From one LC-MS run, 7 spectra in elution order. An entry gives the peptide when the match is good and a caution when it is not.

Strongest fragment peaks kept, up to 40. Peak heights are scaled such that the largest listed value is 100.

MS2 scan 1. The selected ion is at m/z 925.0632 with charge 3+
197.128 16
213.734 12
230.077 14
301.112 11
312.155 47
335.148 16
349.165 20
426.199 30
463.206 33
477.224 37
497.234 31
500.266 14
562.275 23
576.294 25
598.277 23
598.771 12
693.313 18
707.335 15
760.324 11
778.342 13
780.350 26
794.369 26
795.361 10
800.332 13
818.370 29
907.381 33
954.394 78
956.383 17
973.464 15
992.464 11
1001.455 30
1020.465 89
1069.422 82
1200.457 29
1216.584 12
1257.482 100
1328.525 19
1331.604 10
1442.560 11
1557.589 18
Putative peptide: TTC[Carbamidomethyl]GTKEEIPVDNAGMDC[Carbamidomethyl]SMVQC[Carbamidomethyl]R[Methyl]
Estimated probability: 65%
Alternatives: TTC[Carbamidomethyl]GTKEEIPVDNAGMD[Methyl]C[Carbamidomethyl]SMVQC[Carbamidomethyl]R 15%
Species: Dreissena polymorpha; Observed mass: 2772.168 Da
What each peak is (best match):
1257.482 y10
1020.465 b9
1069.422 y8
954.394 y7
312.155 int. PVD
477.224 y3
907.381 b8
497.234 int. PVDNA
426.199 int. PVDN
1200.457 y9
794.369 y6
576.294 y4
349.165 y2
1328.525 y11
1557.589 y13
197.128 int. PV
707.335 y5
230.077 int. DN
778.342 b7
1216.584 b11
992.464 a9
1442.560 y12
301.112 int. DNA
760.324 b7-H2O
1331.604 b12

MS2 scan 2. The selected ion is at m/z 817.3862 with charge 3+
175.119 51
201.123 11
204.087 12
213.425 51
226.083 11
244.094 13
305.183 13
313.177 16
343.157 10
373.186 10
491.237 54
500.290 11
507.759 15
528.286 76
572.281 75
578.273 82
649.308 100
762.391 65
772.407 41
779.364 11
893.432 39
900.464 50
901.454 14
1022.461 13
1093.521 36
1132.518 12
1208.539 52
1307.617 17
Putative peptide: RK[Carbamyl]EAPFQNEVDAEMLASGC[Carbamidomethyl]VR
Estimated probability: 75%
Alternatives: [Carbamyl]-RKEAPFQNEVDAEMLASGC[Carbamidomethyl]VR 10%
Species: Dreissena polymorpha; Observed mass: 2449.137 Da
What each peak is (best match):
649.308 y6
578.273 y5
528.286 b4
572.281 b9²⁺
762.391 y7
491.237 y4
1208.539 y11
175.119 y1
900.464 b7
772.407 b6
893.432 y8
1093.521 y10
1307.617 y12
313.177 b5²⁺
507.759 b8²⁺
1022.461 y9
244.094 int. NE
500.290 a4
779.364 b13²⁺
226.083 int. NE-H2O
373.186 y7-NH3²⁺

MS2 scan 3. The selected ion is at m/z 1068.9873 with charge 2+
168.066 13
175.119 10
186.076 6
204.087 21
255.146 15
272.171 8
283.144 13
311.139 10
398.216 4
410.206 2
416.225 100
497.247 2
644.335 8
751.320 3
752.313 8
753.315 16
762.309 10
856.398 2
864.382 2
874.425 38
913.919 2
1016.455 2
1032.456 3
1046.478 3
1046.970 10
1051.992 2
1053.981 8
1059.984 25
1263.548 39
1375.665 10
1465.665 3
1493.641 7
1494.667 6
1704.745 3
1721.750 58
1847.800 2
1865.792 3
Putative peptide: FYVNSEATLTDTELDGSPR, carrying a sodium ion in place of a proton (+21.982 Da) at an undetermined site
Estimated probability: 40%
Observed mass: 2135.960 Da
What each peak is:
416.225 y4
1721.750 b15
1263.548 b11
874.425 y8
1059.984 prec-H2O²⁺
255.146 y2-NH3
283.144 a2
1375.665 y13
175.119 y1
311.139 b2
762.309 b6
644.335 y6
272.171 y2
1493.641 b13
398.216 y4-H2O
1865.792 b17
864.382 y16²⁺
1847.800 b17-H2O
913.919 y17²⁺
410.206 b3

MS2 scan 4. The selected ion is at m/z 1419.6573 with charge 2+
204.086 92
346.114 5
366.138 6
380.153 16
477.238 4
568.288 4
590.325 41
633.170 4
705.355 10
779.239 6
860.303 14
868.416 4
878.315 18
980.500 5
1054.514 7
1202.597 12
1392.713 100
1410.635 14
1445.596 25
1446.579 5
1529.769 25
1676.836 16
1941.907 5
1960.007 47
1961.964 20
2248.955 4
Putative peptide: C[Carbamidomethyl]GTDGC[Carbamidomethyl]QVPSVFHPQLSVYDISSQR picked at isotope +1
Estimated probability: 90%
Molecular formula: C120H185N35O41S2; Observed mass: 2837.300 Da (M+1 peak); Order taken from the database: C1-D4, G5-Q7, P9-V11, P14-L16, S17-V18, S22-R25
What each peak is:
1392.713 y12
1960.007 y17
590.325 y5
1529.769 y13
1445.596 b13
878.315 b8
1676.836 y14
860.303 b8-H2O
1410.635 prec-NH3²⁺
1202.597 y21²⁺
705.355 y6
1054.514 y9
779.239 b7
980.500 y17²⁺
568.288 int. PSVFH
477.238 y4
868.416 y7
633.170 b6-H2O

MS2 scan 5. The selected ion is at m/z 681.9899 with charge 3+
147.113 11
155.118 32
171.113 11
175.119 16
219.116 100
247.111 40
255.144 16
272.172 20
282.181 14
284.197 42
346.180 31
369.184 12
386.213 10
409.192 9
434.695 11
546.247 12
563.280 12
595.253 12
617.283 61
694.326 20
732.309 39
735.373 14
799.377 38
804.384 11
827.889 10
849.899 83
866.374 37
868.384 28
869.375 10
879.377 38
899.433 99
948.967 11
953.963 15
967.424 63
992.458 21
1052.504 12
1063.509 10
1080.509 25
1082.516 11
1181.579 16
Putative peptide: M[Oxidation]VVTGAAAEIALFDAC[Carbamidomethyl]NPR, carrying a sodium ion in place of a proton (+21.982 Da) at an undetermined site
Estimated probability: 90%
Species: Dreissena polymorpha; Observed mass: 2042.948 Da
What each peak is:
219.116 a2
899.433 y17²⁺
849.899 y16²⁺
617.283 y5
247.111 b2
732.309 y6
879.377 y7
799.377 y15²⁺
346.180 b3
868.384 b9
992.458 y8
272.172 y2
255.144 y2-NH3
175.119 y1
282.181 b3-CH4SO
1052.504 b11
369.184 y3-NH3
546.247 y4
948.967 y18²⁺
804.384 b9-CH4SO
386.213 y3
1063.509 y9

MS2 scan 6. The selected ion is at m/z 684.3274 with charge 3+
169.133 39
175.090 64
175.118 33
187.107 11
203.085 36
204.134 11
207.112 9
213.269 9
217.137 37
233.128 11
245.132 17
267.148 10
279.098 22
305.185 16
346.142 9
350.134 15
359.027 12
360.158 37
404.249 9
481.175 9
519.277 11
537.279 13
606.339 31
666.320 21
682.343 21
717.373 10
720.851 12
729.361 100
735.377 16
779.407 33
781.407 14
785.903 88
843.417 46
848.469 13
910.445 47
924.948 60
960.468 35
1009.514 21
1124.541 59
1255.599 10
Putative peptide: no reliable match
Observed mass: 2049.960 Da

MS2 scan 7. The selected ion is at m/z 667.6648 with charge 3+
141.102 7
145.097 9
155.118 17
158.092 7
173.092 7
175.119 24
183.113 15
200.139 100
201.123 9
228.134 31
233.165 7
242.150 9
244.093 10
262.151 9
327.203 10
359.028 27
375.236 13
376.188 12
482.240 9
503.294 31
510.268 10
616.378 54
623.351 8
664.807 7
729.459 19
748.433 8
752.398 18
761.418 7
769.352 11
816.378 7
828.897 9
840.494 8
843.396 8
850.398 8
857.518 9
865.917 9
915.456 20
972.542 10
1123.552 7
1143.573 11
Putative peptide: NIVLDLTAPSGITWGSYR with a calcium ion in place of two protons (+37.947 Da); the site is not settled
Estimated probability: 40%
Observed mass: 1999.973 Da
What each peak is:
200.139 a2
228.134 b2
175.119 y1
327.203 b3
482.240 y4
158.092 y1-NH3
1123.552 y10

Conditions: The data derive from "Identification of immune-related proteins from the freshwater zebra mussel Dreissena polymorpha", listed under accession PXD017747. The analysed material came from Dreissena polymorpha. The peptides result from digestion with trypsin. The experiment used Q Exactive HF as its mass spectrometer.